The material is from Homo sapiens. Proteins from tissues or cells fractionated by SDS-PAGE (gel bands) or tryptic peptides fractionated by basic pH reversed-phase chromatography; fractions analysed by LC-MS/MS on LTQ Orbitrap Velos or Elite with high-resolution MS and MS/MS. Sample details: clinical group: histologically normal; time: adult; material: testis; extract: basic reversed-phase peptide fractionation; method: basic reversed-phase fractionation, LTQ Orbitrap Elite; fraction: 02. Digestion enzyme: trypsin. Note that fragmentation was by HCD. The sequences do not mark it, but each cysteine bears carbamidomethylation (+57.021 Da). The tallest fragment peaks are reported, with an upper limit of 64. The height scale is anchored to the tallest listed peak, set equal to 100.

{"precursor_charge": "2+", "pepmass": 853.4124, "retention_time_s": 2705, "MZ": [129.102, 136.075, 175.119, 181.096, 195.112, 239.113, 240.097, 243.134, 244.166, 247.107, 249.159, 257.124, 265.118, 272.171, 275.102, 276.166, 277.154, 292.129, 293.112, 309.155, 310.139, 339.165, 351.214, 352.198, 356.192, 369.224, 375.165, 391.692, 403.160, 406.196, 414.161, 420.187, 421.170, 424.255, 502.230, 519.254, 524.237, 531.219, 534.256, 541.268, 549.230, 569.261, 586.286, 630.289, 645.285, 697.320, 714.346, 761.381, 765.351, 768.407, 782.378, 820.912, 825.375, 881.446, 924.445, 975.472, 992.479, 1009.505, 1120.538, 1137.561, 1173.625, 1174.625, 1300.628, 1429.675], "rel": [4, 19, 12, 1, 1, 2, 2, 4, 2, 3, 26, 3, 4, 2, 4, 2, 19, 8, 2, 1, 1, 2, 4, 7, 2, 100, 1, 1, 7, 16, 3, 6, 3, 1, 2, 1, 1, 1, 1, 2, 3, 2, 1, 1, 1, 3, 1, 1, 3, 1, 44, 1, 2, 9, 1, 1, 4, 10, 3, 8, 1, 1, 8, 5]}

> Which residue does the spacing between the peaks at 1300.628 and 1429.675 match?
The separation is 129.047, consistent with glutamate (E) at residue mass 129.043.

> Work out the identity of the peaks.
{"y1": 175.119, "y2": 272.171, "y3": 369.224, "y7": 782.378, "y7^2": 391.692, "y8": 881.446, "y9": 1009.505, "y10": 1137.561, "y11": 1300.628, "y12": 1429.675, "b2": 277.154, "b3": 406.196, "b4": 569.261, "b5": 697.320, "b6": 825.375, "b7": 924.445, "y3-18": 351.214, "y3-17": 352.198, "y7-17": 765.351, "y9-17": 992.479, "y10-17": 1120.538, "a2": 249.159, "a4": 541.268, "internal PP": 195.112, "internal LE": 243.134, "internal QQ": 257.124, "internal EY-28": 265.118, "internal EY-18": 275.102, "internal YQ": 292.129, "internal EY": 293.112, "internal DPP": 310.139, "internal QQV": 356.192, "internal EYQ-18": 403.160, "internal PNSD": 414.161, "internal YQQ": 420.187, "internal EYQ": 421.170, "internal YQQV": 519.254, "internal LEYQ": 534.256, "internal EYQQ": 549.230, "imm(Y)": 136.075}

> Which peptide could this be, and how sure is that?
YLEYQQVPNSDPPR
Confidence: 0.99